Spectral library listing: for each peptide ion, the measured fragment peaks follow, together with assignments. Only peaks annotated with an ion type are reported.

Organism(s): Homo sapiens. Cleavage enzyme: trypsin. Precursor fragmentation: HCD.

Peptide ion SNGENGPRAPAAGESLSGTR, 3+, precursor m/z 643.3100
102.06 : 58 (Imm-E)
112.09 : 60 (Imm-R-NH3)
175.12 : 182 (y1)
185.06 : 102 (b2-NH3)
187.07 : 84 (int. GE)
202.08 : 327 (b2)
242.08 : 63 (b3-NH3)
259.10 : 121 (b3)
333.19 : 137 (y3)
420.22 : 526 (y4)
533.30 : 205 (y5)
620.33 : 545 (y6)
637.63 : 410 (parent-NH3^3)
685.36 : 255 (y14^2)
713.87 : 403 (y15^2)
749.38 : 119 (y7)
761.89 : 59 (y16-H2O^2)
762.38 : 107 (y16-NH3^2)
770.89 : 840 (y16^2)
806.40 : 434 (y8)
835.41 : 277 (y17^2)
854.92 : 74 (y18-H2O^2)
855.41 : 127 (y18-NH3^2)
863.92 : 999 (y18^2)
866.37 : 79 (b9-NH3)
877.43 : 261 (y9)
948.47 : 104 (y10)
1034.46 : 72 (b11-NH3)
1045.52 : 157 (y11)
1105.49 : 58 (b12-NH3)
How sure: 0.99

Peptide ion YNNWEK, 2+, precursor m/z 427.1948
102.06 : 33 (Imm-E)
129.10 : 164 (y1-H2O)
130.09 : 77 (y1-NH3)
136.08 : 999 (Imm-Y)
147.11 : 151 (y1)
159.09 : 53 (Imm-W)
229.09 : 54 (int. NN)
250.12 : 12 (a2)
258.15 : 91 (y2-H2O)
261.09 : 40 (b2-NH3)
273.13 : 16 (int. NW-CO)
276.16 : 96 (y2)
278.11 : 66 (b2)
301.13 : 18 (int. NW)
316.13 : 13 (int. WE)
415.17 : 33 (int. NNW)
418.68 : 17 (parent-NH3^2)
430.17 : 15 (int. NWE)
462.23 : 63 (y3)
559.25 : 18 (y4-NH3)
576.28 : 127 (y4)
673.30 : 115 (y5-NH3)
690.32 : 252 (y5)
How sure: 0.90

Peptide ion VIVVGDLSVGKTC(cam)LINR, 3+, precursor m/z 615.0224
133.04 : 115 (Imm-C(cam))
158.09 : 63 (y1-NH3)
159.11 : 60 (int. SV-CO)
171.15 : 228 (int. VV-CO)
173.13 : 134 (int. LS-CO)
175.12 : 299 (y1)
183.11 : 85 (int. LS-H2O)
185.16 : 999 (a2)
186.12 : 117 (int. GK)
187.11 : 72 (int. SV)
199.14 : 126 (int. VV)
199.18 : 144 (int. LI-CO)
201.12 : 170 (int. LS)
213.16 : 565 (b2)
227.17 : 65 (int. LI)
272.12 : 206 (int. VGD)
286.14 : 91 (int. GDL)
289.16 : 58 (y2)
312.23 : 128 (b3)
481.26 : 63 (y8^2)
574.32 : 72 (y10^2)
630.86 : 77 (y11^2)
675.36 : 123 (y5)
716.88 : 128 (y13^2)
766.41 : 128 (y14^2)
776.41 : 292 (y6)
815.95 : 67 (y15^2)
904.50 : 90 (y7)
961.52 : 566 (y8)
1060.59 : 201 (y9)
1147.62 : 244 (y10)
1432.75 : 60 (y13)
How sure: 0.99

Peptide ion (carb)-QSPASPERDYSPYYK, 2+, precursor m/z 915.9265
129.10 : 487 (y1-H2O)
130.09 : 407 (y1-NH3)
136.08 : 828 (Imm-Y)
144.08 : 224 (a1)
147.11 : 741 (y1)
169.10 : 84 (int. PA)
172.07 : 551 (b1)
185.09 : 63 (int. SP)
233.13 : 105 (int. PY-CO)
256.13 : 124 (int. SPA)
259.10 : 241 (b2)
261.12 : 197 (int. PY)
292.17 : 79 (y2-H2O)
310.18 : 903 (y2)
570.30 : 790 (y4)
657.33 : 88 (y5)
659.32 : 88 (y10^2)
786.87 : 556 (y13^2)
820.37 : 133 (y6)
821.39 : 82 (y14-H2O^2)
830.39 : 398 (y14^2)
906.92 : 419 (parent-H2O^2)
907.41 : 999 (parent-NH3^2)
1011.45 : 218 (b9)
1243.54 : 106 (b11-H2O)
1244.52 : 125 (b11-NH3)
1261.55 : 644 (b11)
1317.61 : 255 (y10)
1404.65 : 86 (y11)
1521.65 : 412 (b13)
1572.70 : 217 (y13)
1684.71 : 219 (b14)
How sure: 0.99

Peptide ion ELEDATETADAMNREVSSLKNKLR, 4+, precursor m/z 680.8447
102.06 : 589 (a1)
145.10 : 166 (int. AT-CO)
155.08 : 134 (int. AT-H2O)
159.08 : 185 (int. DA-CO)
173.09 : 156 (int. AT)
175.12 : 422 (y1)
187.07 : 178 (int. DA)
201.12 : 98 (int. SL)
203.10 : 294 (int. TE-CO)
213.09 : 179 (int. TE-H2O)
215.14 : 999 (a2)
225.12 : 326 (b2-H2O)
227.07 : 204 (int. ED-H2O)
231.10 : 265 (int. TE)
243.13 : 198 (b2)
245.08 : 366 (int. ED)
270.11 : 167 (int. DAT-H2O)
288.12 : 127 (int. DAT)
298.10 : 80 (int. EDA-H2O)
316.11 : 81 (int. EDA)
354.17 : 120 (b3-H2O)
416.30 : 86 (y3)
469.19 : 180 (b4-H2O)
530.34 : 197 (y4)
549.31 : 82 (y14^3)
645.01 : 95 (y17^3)
645.35 : 130 (y17^3 13C)
658.44 : 142 (y5)
787.94 : 109 (y13^2)
814.95 : 85 (y14-NH3^2)
823.46 : 491 (y14^2)
872.47 : 114 (y15-NH3^2)
880.98 : 320 (y15^2)
916.49 : 345 (y16^2)
945.59 : 149 (y8)
958.51 : 110 (y17-NH3^2)
967.02 : 550 (y17^2)
1023.03 : 135 (y18-NH3^2)
1031.54 : 259 (y18^2)
1082.06 : 116 (y19^2)
How sure: 0.99